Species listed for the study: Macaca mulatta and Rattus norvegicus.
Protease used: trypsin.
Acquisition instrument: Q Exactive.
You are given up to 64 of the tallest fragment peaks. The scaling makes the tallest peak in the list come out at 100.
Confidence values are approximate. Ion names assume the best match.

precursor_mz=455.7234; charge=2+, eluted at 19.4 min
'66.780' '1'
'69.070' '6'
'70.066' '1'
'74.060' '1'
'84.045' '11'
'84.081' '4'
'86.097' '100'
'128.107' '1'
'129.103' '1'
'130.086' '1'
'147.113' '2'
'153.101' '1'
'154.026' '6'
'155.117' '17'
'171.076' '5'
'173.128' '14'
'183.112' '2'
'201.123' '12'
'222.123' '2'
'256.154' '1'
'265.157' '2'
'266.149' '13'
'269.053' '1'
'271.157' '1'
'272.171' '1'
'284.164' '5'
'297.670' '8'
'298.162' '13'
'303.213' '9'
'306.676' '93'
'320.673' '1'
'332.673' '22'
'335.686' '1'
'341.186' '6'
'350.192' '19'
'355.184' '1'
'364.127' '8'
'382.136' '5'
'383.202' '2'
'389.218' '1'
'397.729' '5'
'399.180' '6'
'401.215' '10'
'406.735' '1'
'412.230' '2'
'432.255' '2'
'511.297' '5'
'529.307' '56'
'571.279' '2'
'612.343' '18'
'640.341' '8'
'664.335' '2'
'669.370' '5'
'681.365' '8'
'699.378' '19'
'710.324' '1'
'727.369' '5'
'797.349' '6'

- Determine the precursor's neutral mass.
  909.432 Da, found by subtracting 1.00728 from the m/z and multiplying the difference by 2.

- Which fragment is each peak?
  147.11 y1, 303.21 y2, 432.26 y3, 529.31 y4, 265.16 y4^2+, 710.32 y5, 797.35 y6, 399.18 y6^2+, 201.12 b2, 382.14 b3, 129.10 y1-H2O, 130.09 y1-NH3, 511.30 y4-H2O, 256.15 y4-H2O^2+, 612.34 y5-H3PO4, 306.68 y5-H3PO4^2+, 699.38 y6-H3PO4, 350.19 y6-H3PO4^2+, 183.11 b2-H2O, 364.13 b3-H2O, 173.13 a2, 406.74 precursor-H3PO4^2+, 269.05 int. ST(ph), 383.20 int. PER, 70.07 immonium P, 84.05 immonium E-H2O, 84.08 immonium K-NH3, 86.10 immonium L/I

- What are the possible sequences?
  IST(ph)PERK - 0.99

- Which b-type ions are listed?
  b2 and b3.

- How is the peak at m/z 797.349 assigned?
  m/z 797.349 represents y6, namely the last 6 residues (STPERK), charge 1+.

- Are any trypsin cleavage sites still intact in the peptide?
  1 altogether: after R6.

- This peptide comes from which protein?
  Microtubule-associated protein (MAP2, F6Y384, Macaca mulatta), residues 1438 to 1444; number of other genes with the same peptide: 2.